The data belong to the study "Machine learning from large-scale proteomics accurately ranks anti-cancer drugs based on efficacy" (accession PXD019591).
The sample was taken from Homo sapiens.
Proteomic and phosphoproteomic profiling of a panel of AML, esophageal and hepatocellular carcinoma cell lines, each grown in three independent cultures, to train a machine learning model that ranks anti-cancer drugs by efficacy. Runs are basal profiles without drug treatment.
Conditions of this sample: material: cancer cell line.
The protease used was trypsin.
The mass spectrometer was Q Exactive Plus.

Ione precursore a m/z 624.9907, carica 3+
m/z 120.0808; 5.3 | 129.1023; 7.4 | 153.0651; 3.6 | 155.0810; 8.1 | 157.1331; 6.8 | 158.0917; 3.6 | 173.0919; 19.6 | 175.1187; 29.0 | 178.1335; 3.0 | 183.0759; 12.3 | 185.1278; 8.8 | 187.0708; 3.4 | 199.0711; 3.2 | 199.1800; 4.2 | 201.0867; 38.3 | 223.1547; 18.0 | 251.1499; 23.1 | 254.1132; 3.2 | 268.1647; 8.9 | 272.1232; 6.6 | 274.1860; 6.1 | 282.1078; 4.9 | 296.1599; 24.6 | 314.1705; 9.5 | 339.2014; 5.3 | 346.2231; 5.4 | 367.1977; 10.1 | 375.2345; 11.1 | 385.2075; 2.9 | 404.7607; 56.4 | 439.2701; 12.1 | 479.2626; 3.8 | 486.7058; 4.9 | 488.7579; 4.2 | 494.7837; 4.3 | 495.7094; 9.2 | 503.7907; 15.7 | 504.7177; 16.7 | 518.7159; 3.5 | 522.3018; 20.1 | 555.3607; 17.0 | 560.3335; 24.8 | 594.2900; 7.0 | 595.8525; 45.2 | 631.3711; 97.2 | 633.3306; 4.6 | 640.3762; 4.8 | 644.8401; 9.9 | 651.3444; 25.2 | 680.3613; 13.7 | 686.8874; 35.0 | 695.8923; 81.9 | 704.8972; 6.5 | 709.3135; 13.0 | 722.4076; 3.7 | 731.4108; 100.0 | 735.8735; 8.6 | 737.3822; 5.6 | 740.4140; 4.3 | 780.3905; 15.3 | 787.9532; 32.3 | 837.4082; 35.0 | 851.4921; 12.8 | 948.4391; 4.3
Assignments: 731.4108: y14-H3PO4++, 631.3711: y12-H3PO4++, 695.8923: y13-H3PO4++, 404.7607: y7++, 595.8525: y11-H3PO4++, 201.0867: b2, 787.9532: y15-H3PO4++, 175.1187: y1, 560.3335: y10-H3PO4++, 296.1599: b3-H2O, 173.0919: a2, 555.3607: y5, 503.7907: y9-H3PO4++, 680.3613: y12++, 183.0759: b2-H2O, 439.2701: y8-H3PO4++, 367.1977: b4-H2O, 644.8401: y11++, 314.1705: b3, 185.1278: int AL, 735.8735: y13-H2O++, 157.1331: int AL-CO, 272.1232: int AEA, 274.1860: y2, 158.0917: y1-NH3, 254.1132: int AEA-H2O, 385.2075: b4
Best candidate: EALAEAALES[+79.9663]PRPALVR (0.99)
Chemical formula: C78H134N23O28P | Monoisotopic mass: 1871.9506 Da | Precursor error: -0.2 ppm | Explained intensity: 66% | Backbone bonds with an ion: 9 of 16 | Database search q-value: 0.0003 | Source protein: Na(+)/H(+) exchange regulatory cofactor NHE-RF1 (NHERF1, O14745) | Location: 271-287 | Organism: Homo sapiens | Residues the ladder does not order: E1-A2, A7-S10, P11-R12, P13-L15